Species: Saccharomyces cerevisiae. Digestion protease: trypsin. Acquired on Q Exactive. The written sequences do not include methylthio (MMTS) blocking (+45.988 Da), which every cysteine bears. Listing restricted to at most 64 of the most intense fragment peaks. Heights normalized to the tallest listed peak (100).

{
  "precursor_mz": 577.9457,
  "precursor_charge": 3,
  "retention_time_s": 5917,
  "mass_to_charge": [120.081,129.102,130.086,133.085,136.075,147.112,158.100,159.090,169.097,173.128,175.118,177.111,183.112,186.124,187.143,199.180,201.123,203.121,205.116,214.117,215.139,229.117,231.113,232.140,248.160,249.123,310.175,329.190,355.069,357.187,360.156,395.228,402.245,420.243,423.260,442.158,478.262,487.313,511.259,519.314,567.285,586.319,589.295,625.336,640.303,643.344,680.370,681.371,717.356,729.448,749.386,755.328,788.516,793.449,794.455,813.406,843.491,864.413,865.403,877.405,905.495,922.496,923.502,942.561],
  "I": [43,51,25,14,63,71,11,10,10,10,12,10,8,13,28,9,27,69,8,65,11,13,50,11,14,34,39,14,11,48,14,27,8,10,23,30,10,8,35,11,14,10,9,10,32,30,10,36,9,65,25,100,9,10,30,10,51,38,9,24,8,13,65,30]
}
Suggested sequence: RAEPGEDLDYYIYK, 0.99
Modifications: none
Formula: C79H114N18O26
Calculated monoisotopic mass: 1730.8152 Da
Precursor error: +0.1 ppm
Explained intensity: 37%
Cleavages seen: 10 of 13
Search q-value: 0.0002
Neutral mass: 1730.815 Da
Order not fixed by the main ion series: R1-E3, P4-G5
Fragment assignments: 147.112 = y1 | 310.175 = y2 | 423.260 = y3 | 586.319 = y4 | 749.386 = y5 | 864.413 = y6 | 357.187 = b3 | 511.259 = b5 | 640.303 = b6 | 755.328 = b7 | 129.102 = y1-H2O | 130.086 = y1-NH3 | 329.190 = a3 | 442.158 = DYY internal | 136.075 = imm. Y